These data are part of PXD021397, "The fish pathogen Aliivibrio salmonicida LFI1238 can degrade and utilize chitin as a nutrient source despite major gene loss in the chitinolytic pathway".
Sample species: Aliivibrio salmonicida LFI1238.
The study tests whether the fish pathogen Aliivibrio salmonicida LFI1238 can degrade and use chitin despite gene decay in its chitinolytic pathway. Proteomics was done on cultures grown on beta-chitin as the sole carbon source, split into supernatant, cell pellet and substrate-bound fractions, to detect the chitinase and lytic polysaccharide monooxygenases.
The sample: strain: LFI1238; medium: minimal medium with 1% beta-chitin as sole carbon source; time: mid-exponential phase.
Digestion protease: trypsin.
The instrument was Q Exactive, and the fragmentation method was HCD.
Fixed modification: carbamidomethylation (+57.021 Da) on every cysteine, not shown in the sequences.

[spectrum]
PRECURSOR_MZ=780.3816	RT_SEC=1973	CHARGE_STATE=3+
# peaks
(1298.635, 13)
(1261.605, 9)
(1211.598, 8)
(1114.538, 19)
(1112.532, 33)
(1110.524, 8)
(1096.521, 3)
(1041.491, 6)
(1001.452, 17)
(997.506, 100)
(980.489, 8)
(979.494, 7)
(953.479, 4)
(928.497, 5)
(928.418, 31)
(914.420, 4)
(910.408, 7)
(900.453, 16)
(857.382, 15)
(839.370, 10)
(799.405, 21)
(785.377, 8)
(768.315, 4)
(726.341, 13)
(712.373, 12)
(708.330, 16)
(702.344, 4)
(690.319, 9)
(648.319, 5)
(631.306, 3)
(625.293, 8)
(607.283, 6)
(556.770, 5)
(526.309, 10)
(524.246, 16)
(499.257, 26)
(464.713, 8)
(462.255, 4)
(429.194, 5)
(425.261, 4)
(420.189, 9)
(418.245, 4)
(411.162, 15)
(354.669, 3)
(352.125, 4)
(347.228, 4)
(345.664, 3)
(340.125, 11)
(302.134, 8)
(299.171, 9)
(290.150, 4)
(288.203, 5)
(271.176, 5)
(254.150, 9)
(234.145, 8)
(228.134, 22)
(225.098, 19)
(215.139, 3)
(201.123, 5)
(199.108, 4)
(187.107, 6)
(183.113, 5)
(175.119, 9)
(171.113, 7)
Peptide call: SHDALTTMALSVDPTSGETHLR
Confidence in the match: secure
Molecular formula: C97H159N29O36S; Precursor error: +0.3 ppm; Share of listed intensity explained: 75%; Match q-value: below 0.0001; Order not shown by the fragments: S1-H2, G17-E18
Peaks accounted for:
997.51: y9
1112.53: y10
928.42: b9
499.26: y9++
799.41: y7
225.10: b2
900.45: y8
708.33: b7-H2O
524.25: b5
857.38: b8
411.16: b4
726.34: b7
1298.64: y12
712.37: y6
340.13: b3
839.37: b8-H2O
526.31: y4
175.12: y1
420.19: b8-H2O++
1110.52: b11-H2O
1211.60: y11
980.49: y9-H2O isotope
464.71: b9++
302.13: int. SVD
625.29: b6
910.41: b9-H2O
171.11: int. PT-CO
979.49: y9-H2O
187.11: int. SV
607.28: b6-H2O
429.19: b8++
201.12: int. LS
183.11: int. LS-H2O
271.18: y2-NH3
556.77: y10++
288.20: y2
425.26: y3
199.11: int. PT
215.14: int. LT
354.67: b7-H2O++
Likely interfering peptide: GVAAFLSEHADDLSK, charge 2, m/z 780.39; its peaks: b3 228.13, y2 234.15, b4 299.17, y3 347.23, y4 462.26, y6 648.32, y7 785.38, y8 914.42, y9 1001.45, y10 1114.54, y11 1261.61